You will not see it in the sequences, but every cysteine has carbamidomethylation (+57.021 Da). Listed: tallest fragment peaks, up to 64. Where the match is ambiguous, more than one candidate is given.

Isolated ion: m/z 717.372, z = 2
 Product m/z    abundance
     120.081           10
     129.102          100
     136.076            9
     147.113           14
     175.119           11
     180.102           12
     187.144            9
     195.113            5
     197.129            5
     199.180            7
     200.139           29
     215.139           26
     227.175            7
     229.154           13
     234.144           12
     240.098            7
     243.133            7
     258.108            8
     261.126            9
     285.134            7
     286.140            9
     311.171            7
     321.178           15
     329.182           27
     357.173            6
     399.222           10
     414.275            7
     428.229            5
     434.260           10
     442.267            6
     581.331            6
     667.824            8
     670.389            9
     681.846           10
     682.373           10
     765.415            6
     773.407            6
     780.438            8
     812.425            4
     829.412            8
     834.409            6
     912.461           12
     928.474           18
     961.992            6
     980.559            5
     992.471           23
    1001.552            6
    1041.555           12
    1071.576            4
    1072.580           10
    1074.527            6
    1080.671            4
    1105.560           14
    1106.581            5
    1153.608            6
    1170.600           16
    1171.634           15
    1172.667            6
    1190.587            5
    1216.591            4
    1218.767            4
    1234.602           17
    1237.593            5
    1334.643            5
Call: AKEIYM[+15.9949]TFLSSK
Chance of being right: 99%
Elemental formula: C65H104N14O20S
Monoisotopic mass: 1432.7272 Da
Share of listed intensity explained: 55%
Taxon: Homo sapiens
Order not shown by the fragments: none
Annotation:
147.113 → y1
234.144 → y2
321.178 → y3
434.260 → y4
581.331 → y5
682.373 → y6
829.412 → y7
992.471 → y8
1105.560 → y9
1234.602 → y10
681.846 → y11^2+
200.139 → b2
329.182 → b3
442.267 → b4
129.102 → y1-H2O
765.415 → y7-CH4SO
928.474 → y8-CH4SO
1041.555 → y9-CH4SO
1170.600 → y10-CH4SO
1216.591 → y10-H2O
311.171 → b3-H2O
120.081 → immonium F
136.076 → immonium Y

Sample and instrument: Source species: Homo sapiens. Digestion of the proteins employed trypsin. How were the ions fragmented? By HCD.